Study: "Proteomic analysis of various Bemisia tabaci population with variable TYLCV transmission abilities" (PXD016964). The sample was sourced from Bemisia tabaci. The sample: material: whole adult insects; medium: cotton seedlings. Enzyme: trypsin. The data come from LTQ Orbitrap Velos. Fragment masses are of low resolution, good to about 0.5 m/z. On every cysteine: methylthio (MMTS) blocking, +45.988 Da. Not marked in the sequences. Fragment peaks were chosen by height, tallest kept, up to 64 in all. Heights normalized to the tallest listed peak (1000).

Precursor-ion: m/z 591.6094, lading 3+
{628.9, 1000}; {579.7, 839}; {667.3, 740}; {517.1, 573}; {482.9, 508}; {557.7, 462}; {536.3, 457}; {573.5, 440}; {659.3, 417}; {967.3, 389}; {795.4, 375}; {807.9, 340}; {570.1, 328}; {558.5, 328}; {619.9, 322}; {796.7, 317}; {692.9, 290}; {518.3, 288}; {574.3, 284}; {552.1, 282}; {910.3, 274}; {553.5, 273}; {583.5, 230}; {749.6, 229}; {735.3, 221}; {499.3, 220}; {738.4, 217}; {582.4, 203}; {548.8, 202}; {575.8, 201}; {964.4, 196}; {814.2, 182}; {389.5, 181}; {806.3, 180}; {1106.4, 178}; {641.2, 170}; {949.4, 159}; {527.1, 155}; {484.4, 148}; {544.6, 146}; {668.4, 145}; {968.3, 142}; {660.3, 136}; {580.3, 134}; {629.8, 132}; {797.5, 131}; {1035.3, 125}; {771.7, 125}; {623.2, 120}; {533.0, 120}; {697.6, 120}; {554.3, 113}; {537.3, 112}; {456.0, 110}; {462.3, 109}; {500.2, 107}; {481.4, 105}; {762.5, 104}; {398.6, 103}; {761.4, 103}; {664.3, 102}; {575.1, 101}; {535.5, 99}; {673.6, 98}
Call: ASSEAAAAFGDGAMFIEK
Posterior probability: 99%
Not ruled out: none
Elemental formula: C77H117N19O27S
Monoisotopic mass: 1771.8087 Da
Mass error: -1.3 ppm
Protein match: Pyruvate carboxylase (BEMITA_LOCUS11534, A0A7S5HG27)
Residues: 220-237
Order not fixed by the main ion series: A1-S2, S3-A5, E17-K18
Annotated peaks: 484.4 -> y9(2+); 517.1 -> b6; 536.3 -> y4; 537.3 -> y4 13C; 557.7 -> y10(2+); 628.9 -> y12(2+); 641.2 -> b8-H2O; 659.3 -> b8; 660.3 -> b8 13C; 664.3 -> y13(2+); 667.3 -> y5; 668.4 -> y5 13C; 692.9 -> b15(2+); 738.4 -> y6; 749.6 -> b16(2+); 795.4 -> y7; 806.3 -> b9; 807.9 -> y16(2+); 910.3 -> y8; 967.3 -> y9; 968.3 -> y9 13C; 1106.4 -> b13